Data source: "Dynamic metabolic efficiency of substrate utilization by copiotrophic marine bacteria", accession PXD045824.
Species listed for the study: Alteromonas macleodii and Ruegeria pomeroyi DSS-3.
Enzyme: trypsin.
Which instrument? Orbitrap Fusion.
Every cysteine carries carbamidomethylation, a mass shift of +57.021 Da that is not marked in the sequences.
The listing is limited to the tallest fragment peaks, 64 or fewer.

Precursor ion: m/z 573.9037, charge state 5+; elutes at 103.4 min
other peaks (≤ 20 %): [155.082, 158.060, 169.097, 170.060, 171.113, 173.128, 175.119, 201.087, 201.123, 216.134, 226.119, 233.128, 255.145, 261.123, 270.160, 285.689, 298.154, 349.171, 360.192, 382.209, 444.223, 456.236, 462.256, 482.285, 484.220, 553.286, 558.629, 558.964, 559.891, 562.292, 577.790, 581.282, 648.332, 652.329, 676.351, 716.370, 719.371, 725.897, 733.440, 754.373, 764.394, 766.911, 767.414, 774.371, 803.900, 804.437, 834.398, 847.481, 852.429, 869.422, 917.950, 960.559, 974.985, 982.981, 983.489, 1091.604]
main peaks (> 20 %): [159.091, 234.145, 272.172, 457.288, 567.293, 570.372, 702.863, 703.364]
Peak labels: 457.288 y4 | 570.372 y5 | 272.172 y2 | 725.897 y12^2+ | 175.119 y1 | 733.440 y6 | 581.282 b12-H2O^2+ | 847.481 y7 | 360.192 int(PYV) | 226.119 b3 | 255.145 y2-NH3 | 169.097 b2 | 444.223 b5 | 285.689 y5^2+ | 1091.604 y9 | 960.559 y8
Peptide matches:
  APGAFAHPTVTEVHPYVMLNYLGKPR 99%
Modifications: none
Monoisotopic mass: 2864.4796 Da
Cleavages seen: 12 of 25
Measured neutral mass: 2864.482 Da
Stretches of unproven order: A1-P2, A4-F5, A6-H14, P15-V17, G23-K24